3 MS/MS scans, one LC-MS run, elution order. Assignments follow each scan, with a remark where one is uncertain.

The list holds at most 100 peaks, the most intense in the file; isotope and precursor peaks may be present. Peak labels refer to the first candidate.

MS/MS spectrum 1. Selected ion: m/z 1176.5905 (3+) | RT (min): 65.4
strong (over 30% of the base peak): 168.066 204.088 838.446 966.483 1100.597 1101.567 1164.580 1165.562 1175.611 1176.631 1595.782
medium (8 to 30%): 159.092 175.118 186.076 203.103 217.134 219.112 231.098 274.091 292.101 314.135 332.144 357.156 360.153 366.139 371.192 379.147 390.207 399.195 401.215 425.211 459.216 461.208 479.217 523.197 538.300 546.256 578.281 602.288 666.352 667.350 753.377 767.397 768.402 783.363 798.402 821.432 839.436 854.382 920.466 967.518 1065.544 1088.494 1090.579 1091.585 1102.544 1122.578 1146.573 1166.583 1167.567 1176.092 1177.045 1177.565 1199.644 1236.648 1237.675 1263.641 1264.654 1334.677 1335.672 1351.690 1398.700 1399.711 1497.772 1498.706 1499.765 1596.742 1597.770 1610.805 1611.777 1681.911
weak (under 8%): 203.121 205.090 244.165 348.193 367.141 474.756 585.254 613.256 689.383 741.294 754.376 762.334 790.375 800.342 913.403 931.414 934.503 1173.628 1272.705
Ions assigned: 175.118 y1, 425.211 y3, 538.300 y4, 666.352 y6, 767.397 y7, 838.446 y8, 966.483 y9, 1122.578 y11, 1236.648 y12, 1498.706 y14, 1595.782 y15, 798.402 y15(2+), 231.098 b2, 332.144 b3, 479.217 b4, 578.281 b5, 1398.700 b14, 1681.911 b17, 474.756 y9-18(2+), 314.135 b3-18, 461.208 b4-18, 203.103 a2, 348.193 internal-TFV, 360.153 internal-PFD, 399.195 internal-NGVQ, 667.350 y6 iso1, 768.402 y7 iso1, 1399.711 b14 iso1
Likeliest peptide: TETFVLSANLHGGALVASYPFDNGVQATGALYSR isolated at M+1
Certainty: confident
Explained intensity: 26%
Neutral mass: 3526.750 Da (M+1 peak)

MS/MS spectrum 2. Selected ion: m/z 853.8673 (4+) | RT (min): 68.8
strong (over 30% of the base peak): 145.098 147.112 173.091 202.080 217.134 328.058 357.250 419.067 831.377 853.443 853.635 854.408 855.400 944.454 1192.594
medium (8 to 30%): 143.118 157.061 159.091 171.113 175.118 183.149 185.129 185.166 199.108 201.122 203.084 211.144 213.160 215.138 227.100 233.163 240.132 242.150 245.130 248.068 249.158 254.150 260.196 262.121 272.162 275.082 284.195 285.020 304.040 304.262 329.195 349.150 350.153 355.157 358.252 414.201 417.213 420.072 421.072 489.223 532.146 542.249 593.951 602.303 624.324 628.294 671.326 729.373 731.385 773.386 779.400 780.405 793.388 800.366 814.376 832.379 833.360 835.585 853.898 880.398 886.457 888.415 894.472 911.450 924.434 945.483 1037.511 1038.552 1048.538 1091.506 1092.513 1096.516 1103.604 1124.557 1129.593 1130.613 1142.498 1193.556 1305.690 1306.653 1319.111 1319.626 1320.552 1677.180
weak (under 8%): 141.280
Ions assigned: 175.118 y1, 329.195 y3, 489.223 y4, 602.303 y5, 831.377 y7, 944.454 y8, 1091.506 y9, 1192.594 y10, 1319.111 y22(2+), 304.040 b2, 419.067 b3, 532.146 b4, 773.386 y13-17(2+), 355.157 internal-PEQ, 420.072 b3 iso1, 832.379 y7 iso1, 1092.513 y9 iso1
Likeliest peptide: C[Pyro-carbamidomethyl]C[Carbamidomethyl]DLPFPEQAC[Carbamidomethyl]C[Carbamidomethyl]AEEEKLTFINDLC[Carbamidomethyl]GPR
Certainty: tentative
Neutral mass: 3411.440 Da

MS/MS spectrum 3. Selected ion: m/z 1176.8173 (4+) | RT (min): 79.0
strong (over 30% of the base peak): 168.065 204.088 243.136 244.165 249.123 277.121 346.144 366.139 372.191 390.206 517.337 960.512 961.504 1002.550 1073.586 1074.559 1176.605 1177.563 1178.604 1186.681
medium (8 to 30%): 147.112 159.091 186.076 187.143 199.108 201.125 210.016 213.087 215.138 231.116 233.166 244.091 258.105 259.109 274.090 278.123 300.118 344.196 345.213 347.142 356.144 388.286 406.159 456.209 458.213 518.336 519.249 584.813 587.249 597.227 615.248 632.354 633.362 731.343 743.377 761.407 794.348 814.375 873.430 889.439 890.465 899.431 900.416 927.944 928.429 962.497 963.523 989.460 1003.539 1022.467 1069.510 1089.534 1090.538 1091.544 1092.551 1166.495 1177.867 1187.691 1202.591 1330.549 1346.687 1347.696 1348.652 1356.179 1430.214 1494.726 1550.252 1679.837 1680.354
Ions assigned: 147.112 y1, 388.286 y3, 517.337 y4, 632.354 y5, 761.407 y6, 1002.550 y8, 1073.586 y9, 1186.681 y10, 1356.179 y22(2+), 277.121 b2, 390.206 b3, 519.249 b4, 1347.696 y22-17(2+), 259.109 b2-18, 372.191 b3-18, 249.123 a2, 300.118 internal-PDS, 159.091 Imm-W, 278.123 b2 iso1, 518.336 y4 iso1, 633.362 y5 iso1, 1187.691 y10 iso1
Likeliest peptide: EFLEPDSWETLDQQQFFTEEELKEYENIIALQEN[Deamidated]ELKK
Certainty: fairly confident
Explained intensity: 31%
Neutral mass: 4703.240 Da

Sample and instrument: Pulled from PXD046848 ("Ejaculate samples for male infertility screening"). The sample is from Homo sapiens. Conditions of this sample: material: seminal plasma; clinical group: healthy normozoospermic fertile. The sample was digested using trypsin. Source instrument: Q Exactive HF.